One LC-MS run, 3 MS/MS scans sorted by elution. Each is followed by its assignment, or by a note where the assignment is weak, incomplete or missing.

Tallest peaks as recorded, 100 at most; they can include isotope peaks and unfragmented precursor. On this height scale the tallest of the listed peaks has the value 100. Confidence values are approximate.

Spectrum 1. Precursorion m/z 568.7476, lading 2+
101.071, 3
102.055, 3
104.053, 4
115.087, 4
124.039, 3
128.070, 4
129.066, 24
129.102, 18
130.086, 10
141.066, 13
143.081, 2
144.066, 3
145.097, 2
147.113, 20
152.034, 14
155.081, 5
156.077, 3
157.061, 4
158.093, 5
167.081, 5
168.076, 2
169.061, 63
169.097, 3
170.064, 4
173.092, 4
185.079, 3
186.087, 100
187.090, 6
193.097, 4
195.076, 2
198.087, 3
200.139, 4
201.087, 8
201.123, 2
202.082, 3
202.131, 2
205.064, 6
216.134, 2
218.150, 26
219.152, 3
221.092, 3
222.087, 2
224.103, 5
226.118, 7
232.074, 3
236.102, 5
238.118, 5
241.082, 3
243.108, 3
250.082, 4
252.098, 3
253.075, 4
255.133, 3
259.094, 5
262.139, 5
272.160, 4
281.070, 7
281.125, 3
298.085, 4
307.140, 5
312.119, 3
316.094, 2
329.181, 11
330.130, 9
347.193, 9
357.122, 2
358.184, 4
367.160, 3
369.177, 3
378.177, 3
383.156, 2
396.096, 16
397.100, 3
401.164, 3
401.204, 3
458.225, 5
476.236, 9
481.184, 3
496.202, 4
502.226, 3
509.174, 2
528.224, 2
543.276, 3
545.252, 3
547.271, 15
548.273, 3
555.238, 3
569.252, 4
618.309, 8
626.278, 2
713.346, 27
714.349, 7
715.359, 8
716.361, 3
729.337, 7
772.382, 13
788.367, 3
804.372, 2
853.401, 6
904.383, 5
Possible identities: not identified

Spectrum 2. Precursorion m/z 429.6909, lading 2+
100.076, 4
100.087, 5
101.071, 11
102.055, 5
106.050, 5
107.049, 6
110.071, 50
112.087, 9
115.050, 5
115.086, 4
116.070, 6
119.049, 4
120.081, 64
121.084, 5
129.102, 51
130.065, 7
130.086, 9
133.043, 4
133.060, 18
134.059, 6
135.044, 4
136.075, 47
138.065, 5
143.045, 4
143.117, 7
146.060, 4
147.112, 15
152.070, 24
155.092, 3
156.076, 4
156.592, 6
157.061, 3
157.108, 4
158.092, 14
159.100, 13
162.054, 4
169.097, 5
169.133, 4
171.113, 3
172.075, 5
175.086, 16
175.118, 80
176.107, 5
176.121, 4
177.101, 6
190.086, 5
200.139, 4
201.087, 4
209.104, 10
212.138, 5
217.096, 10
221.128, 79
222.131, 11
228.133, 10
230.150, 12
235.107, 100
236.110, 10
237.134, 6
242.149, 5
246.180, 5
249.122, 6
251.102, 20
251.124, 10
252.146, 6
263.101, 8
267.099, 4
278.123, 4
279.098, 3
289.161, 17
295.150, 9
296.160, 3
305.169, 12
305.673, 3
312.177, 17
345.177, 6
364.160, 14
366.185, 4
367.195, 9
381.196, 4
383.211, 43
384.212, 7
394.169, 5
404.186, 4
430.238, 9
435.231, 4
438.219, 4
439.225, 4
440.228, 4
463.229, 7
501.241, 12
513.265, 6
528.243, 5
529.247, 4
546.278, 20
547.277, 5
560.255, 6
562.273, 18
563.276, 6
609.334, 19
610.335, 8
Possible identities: unknown

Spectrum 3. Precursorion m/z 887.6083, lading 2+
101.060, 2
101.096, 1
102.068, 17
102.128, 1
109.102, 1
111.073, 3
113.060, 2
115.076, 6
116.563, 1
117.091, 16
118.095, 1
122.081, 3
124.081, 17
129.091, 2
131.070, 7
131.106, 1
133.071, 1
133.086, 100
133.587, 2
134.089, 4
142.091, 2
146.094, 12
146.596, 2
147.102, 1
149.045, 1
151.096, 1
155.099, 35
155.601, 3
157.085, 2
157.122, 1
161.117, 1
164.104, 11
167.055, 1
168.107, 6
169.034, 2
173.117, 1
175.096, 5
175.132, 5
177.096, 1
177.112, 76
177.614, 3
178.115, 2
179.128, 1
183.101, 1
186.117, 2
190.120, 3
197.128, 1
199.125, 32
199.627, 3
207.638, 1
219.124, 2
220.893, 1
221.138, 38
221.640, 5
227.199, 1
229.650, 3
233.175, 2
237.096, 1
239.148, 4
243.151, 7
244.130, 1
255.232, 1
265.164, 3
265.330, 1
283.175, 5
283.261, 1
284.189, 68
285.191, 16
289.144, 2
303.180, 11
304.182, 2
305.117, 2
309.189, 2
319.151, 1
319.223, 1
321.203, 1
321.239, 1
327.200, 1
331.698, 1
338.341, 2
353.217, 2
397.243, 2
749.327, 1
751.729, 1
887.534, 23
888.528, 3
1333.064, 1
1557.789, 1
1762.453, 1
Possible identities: unassigned

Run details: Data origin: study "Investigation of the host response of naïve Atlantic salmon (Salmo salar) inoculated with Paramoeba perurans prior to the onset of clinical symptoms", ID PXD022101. Sampled organism(s): Salmo salar. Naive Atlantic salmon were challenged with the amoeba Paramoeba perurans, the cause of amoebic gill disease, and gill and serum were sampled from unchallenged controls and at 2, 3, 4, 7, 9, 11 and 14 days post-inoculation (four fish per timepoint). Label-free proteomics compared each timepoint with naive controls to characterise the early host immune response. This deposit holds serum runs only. Recorded for this sample: material: blood serum. Protease for the digest: trypsin. Spectra were recorded on Q Exactive using HCD fragmentation.